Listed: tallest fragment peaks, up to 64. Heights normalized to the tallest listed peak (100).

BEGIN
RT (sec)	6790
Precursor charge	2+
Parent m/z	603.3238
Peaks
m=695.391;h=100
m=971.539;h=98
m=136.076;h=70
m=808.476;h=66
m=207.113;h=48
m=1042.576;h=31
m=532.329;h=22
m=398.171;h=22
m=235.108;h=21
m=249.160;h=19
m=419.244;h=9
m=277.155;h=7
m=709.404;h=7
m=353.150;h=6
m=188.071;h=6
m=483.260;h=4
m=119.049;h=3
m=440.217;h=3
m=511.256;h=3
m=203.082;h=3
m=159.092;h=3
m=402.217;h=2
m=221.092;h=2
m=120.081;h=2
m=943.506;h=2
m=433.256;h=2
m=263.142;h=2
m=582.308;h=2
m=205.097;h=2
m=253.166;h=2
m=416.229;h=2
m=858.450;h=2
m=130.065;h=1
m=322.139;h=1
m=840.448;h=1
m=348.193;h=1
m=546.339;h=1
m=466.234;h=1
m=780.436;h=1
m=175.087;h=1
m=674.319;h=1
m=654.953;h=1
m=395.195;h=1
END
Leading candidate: YAYLYIRML
Confidence: very high, 99%
Mods: none
Chemical formula: C59H88N12O13S
Calculated monoisotopic mass: 1204.6315 Da
Error: +1.3 ppm
Matched intensity: 91%
Cleavages seen: 7 of 8
Protein: U5 small nuclear ribonucleoprotein 200 kDa helicase (SNRNP200, O75643)
Organism: Homo sapiens
Neutral mass: 1204.633 Da
Order not fixed by the main ion series: M8-L9
Interpreted peaks: y5 = 695.39, y7 = 971.54, imm. Y = 136.08, y6 = 808.48, a2 = 207.11, y8 = 1042.58, y4 = 532.33, b3 = 398.17, b2 = 235.11, internal-YL-28 = 249.16, y3 = 419.24, internal-YL = 277.16, a4 = 483.26, internal-YLY = 440.22, b4 = 511.26, y3-17 = 402.22, b7 = 943.51, internal-YIR = 433.26, y2 = 263.14, internal-AYL = 348.19, internal-LYIR = 546.34, b5 = 674.32

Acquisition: Sample origin: Homo sapiens. Recorded for this sample: material: primary tumor tissue (large intestine); clinical group: colorectal adenocarcinoma; extract: HLA class I peptides (W6/32 immunoprecipitation). The peptides were analyzed without enzymatic digestion. Acquisition instrument: Orbitrap Ascend.